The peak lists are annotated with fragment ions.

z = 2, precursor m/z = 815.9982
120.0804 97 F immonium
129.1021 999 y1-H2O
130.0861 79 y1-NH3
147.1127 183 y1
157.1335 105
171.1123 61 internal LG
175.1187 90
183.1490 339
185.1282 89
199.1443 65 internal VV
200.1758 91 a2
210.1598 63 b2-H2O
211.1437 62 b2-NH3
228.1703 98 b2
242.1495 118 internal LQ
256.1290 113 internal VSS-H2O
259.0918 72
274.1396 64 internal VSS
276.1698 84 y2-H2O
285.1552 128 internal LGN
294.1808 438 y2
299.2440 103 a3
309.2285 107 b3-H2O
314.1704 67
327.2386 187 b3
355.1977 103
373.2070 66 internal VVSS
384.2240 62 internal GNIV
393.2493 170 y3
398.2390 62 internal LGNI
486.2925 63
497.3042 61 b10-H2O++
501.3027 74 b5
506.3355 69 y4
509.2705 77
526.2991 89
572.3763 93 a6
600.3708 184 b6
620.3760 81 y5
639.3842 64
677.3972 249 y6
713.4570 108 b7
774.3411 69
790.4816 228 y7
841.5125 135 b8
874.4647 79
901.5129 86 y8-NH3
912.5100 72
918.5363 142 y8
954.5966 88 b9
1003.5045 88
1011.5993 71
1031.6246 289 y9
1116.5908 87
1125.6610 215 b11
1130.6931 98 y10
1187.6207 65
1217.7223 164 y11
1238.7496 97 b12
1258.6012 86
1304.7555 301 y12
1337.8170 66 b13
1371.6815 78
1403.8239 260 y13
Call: KVVSSVLQLGNIVFK [99%]
PTMs: none
Calculated monoisotopic mass: 1629.9818 Da
Mass error: +0.0 ppm
Explained intensity: 78%
Measured neutral mass: 1629.982 Da

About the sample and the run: Species: Homo sapiens. Conditions of this sample: clinical group: histologically normal; time: adult; material: urinary bladder; extract: SDS-PAGE gel protein fractionation; method: gel fractionation, LTQ Orbitrap Elite; fraction: 04. Precursor fragmentation: HCD.